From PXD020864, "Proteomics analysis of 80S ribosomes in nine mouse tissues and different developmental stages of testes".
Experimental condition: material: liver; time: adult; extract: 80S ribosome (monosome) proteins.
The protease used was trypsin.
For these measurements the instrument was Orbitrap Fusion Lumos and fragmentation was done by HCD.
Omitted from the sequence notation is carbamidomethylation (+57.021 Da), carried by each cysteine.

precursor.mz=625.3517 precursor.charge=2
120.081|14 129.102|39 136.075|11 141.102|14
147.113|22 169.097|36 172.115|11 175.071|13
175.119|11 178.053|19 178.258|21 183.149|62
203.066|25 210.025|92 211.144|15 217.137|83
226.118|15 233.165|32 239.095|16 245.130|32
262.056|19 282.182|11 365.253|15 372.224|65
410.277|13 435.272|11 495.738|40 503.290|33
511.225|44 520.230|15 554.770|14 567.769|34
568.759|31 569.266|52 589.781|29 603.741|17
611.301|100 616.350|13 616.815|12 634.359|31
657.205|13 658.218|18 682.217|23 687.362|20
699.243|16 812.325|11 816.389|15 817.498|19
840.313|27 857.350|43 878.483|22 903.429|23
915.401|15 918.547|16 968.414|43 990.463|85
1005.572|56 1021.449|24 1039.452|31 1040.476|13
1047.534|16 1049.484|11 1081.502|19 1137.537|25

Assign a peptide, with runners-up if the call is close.
MLSTGFKIPQK, 0.99

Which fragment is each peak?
{"120.081": "imm(F)", "129.102": "y1-H2O", "147.113": "y1", "217.137": "a2", "245.130": "b2", "372.224": "y3", "503.290": "y9²⁺", "616.350": "precursor-H2O²⁺", "817.498": "y7", "878.483": "b8", "918.547": "y8", "1005.572": "y9"}

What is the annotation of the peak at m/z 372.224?
The peak at m/z 372.224 is assigned to y3, which represents the last 3 residues (PQK), charge 1+.